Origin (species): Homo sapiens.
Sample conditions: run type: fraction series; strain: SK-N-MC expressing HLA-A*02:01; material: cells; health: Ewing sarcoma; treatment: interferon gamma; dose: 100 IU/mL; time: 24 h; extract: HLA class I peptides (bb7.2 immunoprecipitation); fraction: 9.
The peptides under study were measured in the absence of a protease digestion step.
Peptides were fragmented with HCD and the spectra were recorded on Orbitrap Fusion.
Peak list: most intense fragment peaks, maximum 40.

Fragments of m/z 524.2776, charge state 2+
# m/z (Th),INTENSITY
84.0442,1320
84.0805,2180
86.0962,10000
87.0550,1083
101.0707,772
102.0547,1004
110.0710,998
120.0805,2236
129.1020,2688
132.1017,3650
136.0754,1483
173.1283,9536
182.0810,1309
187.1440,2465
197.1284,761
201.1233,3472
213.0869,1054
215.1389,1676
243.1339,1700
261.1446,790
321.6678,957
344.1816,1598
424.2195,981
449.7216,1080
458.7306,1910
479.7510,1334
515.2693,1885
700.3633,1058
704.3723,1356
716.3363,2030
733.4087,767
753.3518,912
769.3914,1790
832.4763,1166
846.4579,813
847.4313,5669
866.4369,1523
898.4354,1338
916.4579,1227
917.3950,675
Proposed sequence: SLFKNNPDI
Conf.: high
Mods: none
Intensity explained: 64%
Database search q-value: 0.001
From protein: ATP-dependent DNA helicase DDX31 (DDX31, Q9H8H2)
Position in protein: 203-211
Measured neutral mass: 1046.541 Da
Interpreted peaks:
y1: 132.1017
y3: 344.1816
y6: 700.3633
y7: 847.4313
y7^2: 424.2195
b2: 201.1233
b6: 704.3723
b8: 916.4579
b8^2: 458.7306
b8-H2O: 898.4354
b8-H2O^2: 449.7216
a2: 173.1283
prec-H2O^2: 515.2693
PD internal: 213.0869
imm K-NH3: 84.0805
imm L/I: 86.0962
imm N: 87.0550
imm F: 120.0805